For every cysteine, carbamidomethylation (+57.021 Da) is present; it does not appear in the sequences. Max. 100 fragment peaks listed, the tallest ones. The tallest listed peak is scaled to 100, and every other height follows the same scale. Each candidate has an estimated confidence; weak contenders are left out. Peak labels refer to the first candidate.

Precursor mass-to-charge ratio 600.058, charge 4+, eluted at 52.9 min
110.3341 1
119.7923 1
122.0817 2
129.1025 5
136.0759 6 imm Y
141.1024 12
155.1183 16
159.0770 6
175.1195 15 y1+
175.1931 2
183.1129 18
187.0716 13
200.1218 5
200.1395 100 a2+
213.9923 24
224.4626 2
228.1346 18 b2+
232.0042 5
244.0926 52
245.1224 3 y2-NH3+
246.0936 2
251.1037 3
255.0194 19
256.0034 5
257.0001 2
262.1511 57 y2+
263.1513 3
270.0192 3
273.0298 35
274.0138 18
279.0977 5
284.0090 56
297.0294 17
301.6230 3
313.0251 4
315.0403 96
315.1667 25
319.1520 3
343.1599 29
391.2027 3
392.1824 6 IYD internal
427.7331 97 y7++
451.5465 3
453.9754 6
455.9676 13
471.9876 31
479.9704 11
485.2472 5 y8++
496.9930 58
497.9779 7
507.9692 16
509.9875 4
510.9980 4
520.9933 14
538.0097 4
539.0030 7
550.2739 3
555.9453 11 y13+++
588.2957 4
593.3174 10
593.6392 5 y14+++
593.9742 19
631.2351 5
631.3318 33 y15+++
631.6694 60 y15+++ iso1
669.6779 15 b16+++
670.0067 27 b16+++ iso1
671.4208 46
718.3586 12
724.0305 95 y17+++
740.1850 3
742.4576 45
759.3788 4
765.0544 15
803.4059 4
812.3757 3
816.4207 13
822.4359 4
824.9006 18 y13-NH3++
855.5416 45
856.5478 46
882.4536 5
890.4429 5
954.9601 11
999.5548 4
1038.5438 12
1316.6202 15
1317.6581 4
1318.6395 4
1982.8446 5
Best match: NIYDILPWRQEDLGRHESR (prob. 0.99)
PTMs: none; Chemical formula: C105H161N33O32; Calculated mass: 2396.1985 Da; Bonds covered: 9 of 18; Measured neutral mass: 2396.203 Da; Stretches of unproven order: N1-I2, Y3-D4, P7-E11, L13-H16

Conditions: The sample was sourced from Homo sapiens. Digestion of the proteins employed trypsin. Method used for fragmentation: HCD.